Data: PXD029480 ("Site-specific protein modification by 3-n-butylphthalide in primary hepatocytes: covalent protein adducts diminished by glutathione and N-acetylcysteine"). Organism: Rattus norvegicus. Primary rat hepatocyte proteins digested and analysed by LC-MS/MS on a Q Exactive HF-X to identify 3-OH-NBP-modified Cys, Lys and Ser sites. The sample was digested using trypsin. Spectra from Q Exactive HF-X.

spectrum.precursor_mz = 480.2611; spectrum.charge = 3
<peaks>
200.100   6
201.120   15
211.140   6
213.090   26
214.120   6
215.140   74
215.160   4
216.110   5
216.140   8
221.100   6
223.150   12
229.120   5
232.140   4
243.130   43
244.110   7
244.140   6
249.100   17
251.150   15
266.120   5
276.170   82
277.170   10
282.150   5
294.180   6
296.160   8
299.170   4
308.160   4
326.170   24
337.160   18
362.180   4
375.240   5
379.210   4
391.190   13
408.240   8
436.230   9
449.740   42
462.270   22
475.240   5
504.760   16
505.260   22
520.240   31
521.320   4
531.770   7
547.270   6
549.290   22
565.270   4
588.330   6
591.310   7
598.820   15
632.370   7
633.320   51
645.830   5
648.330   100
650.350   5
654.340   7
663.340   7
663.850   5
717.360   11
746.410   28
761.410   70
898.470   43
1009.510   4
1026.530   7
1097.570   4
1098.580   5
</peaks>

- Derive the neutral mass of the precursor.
  The expression (m/z − 1.00728) × 3 evaluates to 1437.761 Da.

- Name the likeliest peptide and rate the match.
  - LEVAQHLGESTVR (99%)

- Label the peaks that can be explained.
  215.140 is a2; 229.120 is internal EV; 243.130 is b2; 251.150 is internal HL; 296.160 is y5(2+); 299.170 is internal VAQ; 337.160 is internal AQH; 375.240 is y3; 379.210 is internal QHL; 436.230 is internal VAQH; 449.740 is y8(2+); 462.270 is y4; 504.760 is y9-H2O(2+); 505.260 is y9-NH3(2+); 549.290 is y10(2+); 591.310 is y5; 598.820 is y11(2+); 648.330 is y6; 654.340 is y12-H2O(2+); 663.340 is y12(2+); 761.410 is y7; 898.470 is y8; 1009.510 is y9-NH3; 1026.530 is y9; 1097.570 is y10; 1098.580 is y10 M+1

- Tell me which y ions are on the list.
  y3, y4, y5, y6, y7, y8, y9, y10, y11 and y12.

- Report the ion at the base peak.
  Assignment for m/z 648.330: y6, i.e. the last 6 residues (GESTVR), charge 1+.